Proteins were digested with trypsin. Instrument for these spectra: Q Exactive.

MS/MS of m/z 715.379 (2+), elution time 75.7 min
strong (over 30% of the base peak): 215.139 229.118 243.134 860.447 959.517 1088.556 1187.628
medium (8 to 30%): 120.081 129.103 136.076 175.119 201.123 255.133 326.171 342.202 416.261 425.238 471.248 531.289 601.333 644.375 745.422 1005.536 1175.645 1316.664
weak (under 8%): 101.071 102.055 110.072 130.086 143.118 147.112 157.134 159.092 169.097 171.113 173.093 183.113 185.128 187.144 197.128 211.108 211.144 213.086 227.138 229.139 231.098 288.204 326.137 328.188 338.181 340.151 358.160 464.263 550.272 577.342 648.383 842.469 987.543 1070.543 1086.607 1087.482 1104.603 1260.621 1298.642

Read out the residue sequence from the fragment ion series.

The precursor ion at m/z 715.379 carries charge 2+, so its neutral mass is 1428.743 Da.

y series, read from the C-terminus, starting from water plus a proton (19.018):
y1 175.119: +156.101 = R
y2 288.204: +113.085 = L/I
y3 416.261: +128.057 = Q
y4 531.289: +115.028 = D
y5 644.375: +113.086 = L/I
y6 745.422: +101.047 = T
y7 860.447: +115.025 = D
y8 959.517: +99.070 = V
y9 1088.556: +129.039 = E
Step from the final y ion to the whole peptide (MH+): 341.19 = a gap of unknown composition

We read the b series from the N-terminus, starting from a proton (1.007):
b2 229.118: +228.111 = a gap that fits D + L/I, or E + V, or M + P (order open)
b3 342.202: +113.084 = L/I
b4 471.248: +129.046 = E

Combined: [228.111]LEVDTLDQLR. These steps give only the mass of each gap. L stands for leucine or isoleucine, which have the same mass.

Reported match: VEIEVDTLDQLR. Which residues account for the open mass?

228.111 = VE (calculated 228.111)
Whole peptide: calculated 1428.746 Da, measured 1428.743.

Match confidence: 99%
Fragment annotation: immonium Q 101.071; immonium E 102.055; y1 175.119; int. TL-CO 187.144; int. TL-H2O 197.128; a2 201.123; b2-H2O 211.108; int. TL 215.139; b2 229.118; int. EI 243.134; y2 288.204; b3 342.202; y3 416.261; b4 471.248; y4 531.289; y10++ 601.333; y5 644.375; y6 745.422; y7 860.447; y8 959.517; y9-H2O 1070.543; y9 1088.556